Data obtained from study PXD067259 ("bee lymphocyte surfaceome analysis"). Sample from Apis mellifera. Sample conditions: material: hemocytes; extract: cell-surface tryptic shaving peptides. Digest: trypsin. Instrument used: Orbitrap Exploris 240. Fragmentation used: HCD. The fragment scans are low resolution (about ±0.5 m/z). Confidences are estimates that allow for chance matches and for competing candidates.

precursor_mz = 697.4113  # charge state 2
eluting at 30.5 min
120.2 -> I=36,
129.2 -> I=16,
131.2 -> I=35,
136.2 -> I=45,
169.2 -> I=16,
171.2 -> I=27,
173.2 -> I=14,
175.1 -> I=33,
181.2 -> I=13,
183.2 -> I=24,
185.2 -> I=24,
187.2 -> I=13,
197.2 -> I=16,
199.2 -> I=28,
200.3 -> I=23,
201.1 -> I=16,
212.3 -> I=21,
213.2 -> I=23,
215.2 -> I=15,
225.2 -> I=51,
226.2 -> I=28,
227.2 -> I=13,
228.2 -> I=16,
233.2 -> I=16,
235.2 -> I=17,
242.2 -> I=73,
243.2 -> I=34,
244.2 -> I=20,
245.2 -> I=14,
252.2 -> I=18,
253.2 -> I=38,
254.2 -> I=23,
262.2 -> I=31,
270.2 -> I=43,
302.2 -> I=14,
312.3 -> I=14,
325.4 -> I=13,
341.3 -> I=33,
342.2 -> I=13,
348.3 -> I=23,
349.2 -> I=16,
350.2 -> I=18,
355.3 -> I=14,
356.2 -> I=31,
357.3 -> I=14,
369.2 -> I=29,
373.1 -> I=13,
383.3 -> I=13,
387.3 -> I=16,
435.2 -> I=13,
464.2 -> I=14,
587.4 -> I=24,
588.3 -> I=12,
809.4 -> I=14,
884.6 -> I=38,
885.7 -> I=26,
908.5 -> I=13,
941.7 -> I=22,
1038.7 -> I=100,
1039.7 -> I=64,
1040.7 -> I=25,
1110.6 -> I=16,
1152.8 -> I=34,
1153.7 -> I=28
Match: IQNPGPTVTVLVR
Est. probability: 0.99
Modifications: none
Molecular formula: C62H108N18O18
Theoretical neutral mass: 1392.8089 Da
Intensity explained: 38%
Bonds covered: 8 of 12
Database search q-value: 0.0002
Protein: T-complex protein 1 subunit delta (551275, A0A7M7R9Q8)
Species: Apis mellifera
Neutral mass: 1392.808 Da
Residues whose order the peaks leave open: I1-Q2, P6-V8, L11-V12
Ion assignments: 175.1 (y1), 387.3 (y3), 587.4 (y5), 884.6 (y8), 941.7 (y9), 1038.7 (y10), 1152.8 (y11), 242.2 (b2), 356.2 (b3), 908.5 (b9), 369.2 (y3-H2O), 225.2 (b2-NH3), 435.2 (b4-H2O), 588.3 (y5 iso1), 885.7 (y8 iso1), 1039.7 (y10 iso1), 1153.7 (y11 iso1)